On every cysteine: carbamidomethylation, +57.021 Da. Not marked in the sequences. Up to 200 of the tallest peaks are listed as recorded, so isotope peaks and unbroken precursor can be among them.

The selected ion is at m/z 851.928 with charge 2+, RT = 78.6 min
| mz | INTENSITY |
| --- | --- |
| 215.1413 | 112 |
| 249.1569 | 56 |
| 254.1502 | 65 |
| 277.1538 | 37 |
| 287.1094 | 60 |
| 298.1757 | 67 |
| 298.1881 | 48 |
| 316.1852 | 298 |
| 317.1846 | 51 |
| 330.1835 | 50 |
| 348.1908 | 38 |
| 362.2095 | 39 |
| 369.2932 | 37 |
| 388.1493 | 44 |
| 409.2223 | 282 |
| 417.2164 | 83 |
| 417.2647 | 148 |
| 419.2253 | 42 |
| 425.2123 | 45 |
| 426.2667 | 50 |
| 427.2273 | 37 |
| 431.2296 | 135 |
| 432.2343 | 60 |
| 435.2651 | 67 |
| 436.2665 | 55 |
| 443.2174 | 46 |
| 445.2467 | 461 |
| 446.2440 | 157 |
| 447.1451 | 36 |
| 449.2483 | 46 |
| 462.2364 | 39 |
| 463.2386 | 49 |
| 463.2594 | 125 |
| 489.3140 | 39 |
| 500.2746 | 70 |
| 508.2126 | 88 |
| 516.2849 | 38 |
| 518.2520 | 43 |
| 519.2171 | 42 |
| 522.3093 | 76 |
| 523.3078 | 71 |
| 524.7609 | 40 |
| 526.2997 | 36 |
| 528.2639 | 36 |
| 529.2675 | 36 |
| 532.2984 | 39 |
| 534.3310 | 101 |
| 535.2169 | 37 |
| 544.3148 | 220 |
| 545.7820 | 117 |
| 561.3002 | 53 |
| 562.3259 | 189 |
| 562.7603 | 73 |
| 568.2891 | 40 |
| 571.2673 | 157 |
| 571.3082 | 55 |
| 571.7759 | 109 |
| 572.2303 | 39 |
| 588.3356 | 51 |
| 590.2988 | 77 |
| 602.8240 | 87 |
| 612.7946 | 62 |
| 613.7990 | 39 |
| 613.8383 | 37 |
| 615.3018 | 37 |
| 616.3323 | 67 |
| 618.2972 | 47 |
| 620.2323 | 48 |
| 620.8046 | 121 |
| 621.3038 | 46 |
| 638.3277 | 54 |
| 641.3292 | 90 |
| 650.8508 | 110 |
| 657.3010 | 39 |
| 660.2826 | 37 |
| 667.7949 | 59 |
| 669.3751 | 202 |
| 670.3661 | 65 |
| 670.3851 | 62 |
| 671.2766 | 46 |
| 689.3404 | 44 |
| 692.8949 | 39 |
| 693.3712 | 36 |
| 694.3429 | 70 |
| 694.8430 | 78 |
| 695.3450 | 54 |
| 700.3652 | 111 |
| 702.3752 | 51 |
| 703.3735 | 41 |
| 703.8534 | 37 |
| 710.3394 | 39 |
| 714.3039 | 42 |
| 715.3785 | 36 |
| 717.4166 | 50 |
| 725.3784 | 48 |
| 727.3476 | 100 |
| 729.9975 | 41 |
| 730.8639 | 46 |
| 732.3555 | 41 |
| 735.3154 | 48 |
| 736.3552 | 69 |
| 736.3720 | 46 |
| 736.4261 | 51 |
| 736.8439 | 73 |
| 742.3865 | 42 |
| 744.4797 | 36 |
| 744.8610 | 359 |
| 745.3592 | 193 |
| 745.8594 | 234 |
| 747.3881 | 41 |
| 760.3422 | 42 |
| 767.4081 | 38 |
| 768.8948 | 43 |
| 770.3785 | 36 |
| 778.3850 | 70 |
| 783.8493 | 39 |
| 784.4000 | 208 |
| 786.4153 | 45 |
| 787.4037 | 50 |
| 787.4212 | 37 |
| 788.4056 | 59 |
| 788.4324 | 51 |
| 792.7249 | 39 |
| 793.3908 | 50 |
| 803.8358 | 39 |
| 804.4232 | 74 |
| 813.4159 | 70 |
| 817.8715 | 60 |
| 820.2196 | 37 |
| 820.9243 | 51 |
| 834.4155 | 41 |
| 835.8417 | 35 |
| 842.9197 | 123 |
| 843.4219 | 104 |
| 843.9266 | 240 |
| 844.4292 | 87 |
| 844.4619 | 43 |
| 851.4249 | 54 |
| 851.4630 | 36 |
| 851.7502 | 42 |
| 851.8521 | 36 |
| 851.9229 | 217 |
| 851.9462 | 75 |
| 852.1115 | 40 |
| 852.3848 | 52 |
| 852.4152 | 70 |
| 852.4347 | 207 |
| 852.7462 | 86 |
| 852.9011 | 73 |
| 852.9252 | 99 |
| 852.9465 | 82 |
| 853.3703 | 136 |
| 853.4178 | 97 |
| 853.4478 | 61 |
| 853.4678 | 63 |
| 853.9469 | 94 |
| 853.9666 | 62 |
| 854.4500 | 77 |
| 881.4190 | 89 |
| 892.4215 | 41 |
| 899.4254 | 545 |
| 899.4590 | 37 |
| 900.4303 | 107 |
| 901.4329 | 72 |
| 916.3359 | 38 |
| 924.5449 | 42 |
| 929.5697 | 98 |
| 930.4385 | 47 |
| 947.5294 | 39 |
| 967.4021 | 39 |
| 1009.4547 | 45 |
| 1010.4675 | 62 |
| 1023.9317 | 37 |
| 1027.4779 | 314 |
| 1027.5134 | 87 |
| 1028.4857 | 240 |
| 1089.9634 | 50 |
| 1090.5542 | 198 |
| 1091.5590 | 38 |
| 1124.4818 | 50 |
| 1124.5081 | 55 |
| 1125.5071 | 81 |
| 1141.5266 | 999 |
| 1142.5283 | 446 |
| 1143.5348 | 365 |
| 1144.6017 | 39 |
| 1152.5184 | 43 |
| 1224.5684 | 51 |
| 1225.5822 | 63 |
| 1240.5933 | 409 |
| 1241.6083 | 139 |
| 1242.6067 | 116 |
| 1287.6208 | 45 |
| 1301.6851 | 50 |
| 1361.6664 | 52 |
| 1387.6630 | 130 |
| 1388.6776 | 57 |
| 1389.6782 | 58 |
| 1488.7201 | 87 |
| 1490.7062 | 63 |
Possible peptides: {"TITFVNQDDFISFR": 0.99}
Theoretical neutral mass: 1701.8362 Da
Bond coverage: 10 of 13
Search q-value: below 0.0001
Order taken from the database: T1-I2, S12-R14
Matched peaks: {"409.22": "y3", "522.31": "y4", "669.38": "y5", "784.40": "y6", "899.43": "y7", "1027.48": "y8", "1141.53": "y9", "571.27": "y9^2", "1240.59": "y10", "620.80": "y10^2", "1387.66": "y11", "694.34": "y11^2", "1488.72": "y12", "744.86": "y12^2", "215.14": "b2", "316.19": "b3", "463.26": "b4", "562.33": "b5", "804.42": "b7", "881.42": "y7-H2O", "1009.45": "y8-H2O", "1010.47": "y8-NH3", "1124.51": "y9-NH3", "562.76": "y9-NH3^2", "736.36": "y12-NH3^2", "298.18": "b3-H2O", "445.25": "b4-H2O", "544.31": "b5-H2O", "786.42": "b7-H2O", "787.40": "b7-NH3", "534.33": "a5", "842.92": "p-H2O^2", "851.92": "p^2", "330.18": "internal TFV-H2O", "348.19": "internal TFV", "362.21": "internal ITF", "462.24": "internal TFVN", "621.30": "y10^2+i", "694.84": "y11^2+i", "695.35": "y11^2+2i", "745.36": "y12^2+i", "745.86": "y12^2+2i", "787.42": "b7-H2O+i", "843.42": "p-H2O^2+i", "900.43": "y7+i", "901.43": "y7+2i", "1028.49": "y8+i", "1142.53": "y9+i", "1143.53": "y9+2i", "1388.68": "y11+i", "1389.68": "y11+2i"}

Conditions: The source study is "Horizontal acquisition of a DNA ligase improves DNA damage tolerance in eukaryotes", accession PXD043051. In terms of species, the sample is from Adineta vaga. Recorded for this sample: material: whole animal soluble protein extract. enzyme=trypsin. Measured on timsTOF Pro.